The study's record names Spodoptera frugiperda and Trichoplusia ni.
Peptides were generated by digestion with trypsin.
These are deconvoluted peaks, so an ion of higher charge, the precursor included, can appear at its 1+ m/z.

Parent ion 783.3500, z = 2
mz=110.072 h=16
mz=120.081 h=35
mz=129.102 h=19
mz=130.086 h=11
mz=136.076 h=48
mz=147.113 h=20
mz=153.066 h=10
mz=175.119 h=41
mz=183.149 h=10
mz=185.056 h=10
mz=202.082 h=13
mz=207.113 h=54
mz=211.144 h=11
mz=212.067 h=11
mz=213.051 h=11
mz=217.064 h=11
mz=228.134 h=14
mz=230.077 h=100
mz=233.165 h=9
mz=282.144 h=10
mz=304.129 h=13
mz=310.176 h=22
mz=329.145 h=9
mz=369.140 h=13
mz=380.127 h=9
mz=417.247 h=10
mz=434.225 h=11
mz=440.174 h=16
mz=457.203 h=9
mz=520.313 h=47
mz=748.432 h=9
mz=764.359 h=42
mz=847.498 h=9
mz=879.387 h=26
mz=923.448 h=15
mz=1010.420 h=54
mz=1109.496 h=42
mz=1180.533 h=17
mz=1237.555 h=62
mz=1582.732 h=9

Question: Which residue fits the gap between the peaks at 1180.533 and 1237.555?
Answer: A difference of 57.022 is observed; it matches glycine (G), residue mass 57.021.

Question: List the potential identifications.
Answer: DNVGAVMDSMELER (prob. 99%)

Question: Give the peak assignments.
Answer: 175.12 y_1, 417.25 y_3, 764.36 y_6, 879.39 y_7, 1010.42 y_8, 1109.50 y_9, 1180.53 y_10, 1237.56 y_11, 230.08 b_2, 329.15 b_3, 457.20 b_5, 212.07 b_2-H2O, 213.05 b_2-NH3, 369.14 b_4-NH3, 440.17 b_5-NH3, 202.08 a_2, 228.13 internal VGA

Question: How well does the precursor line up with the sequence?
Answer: A theoretical m/z of 783.3503 puts the error at -0.4 ppm.

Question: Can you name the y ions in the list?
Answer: y1, y3, y6, y7, y8, y9, y10 and y11.

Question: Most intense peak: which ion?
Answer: Ion b_2 is the peak at m/z 230.077: the first 2 residues (DN), charge 1+.

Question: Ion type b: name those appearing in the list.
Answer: b2, b3 and b5.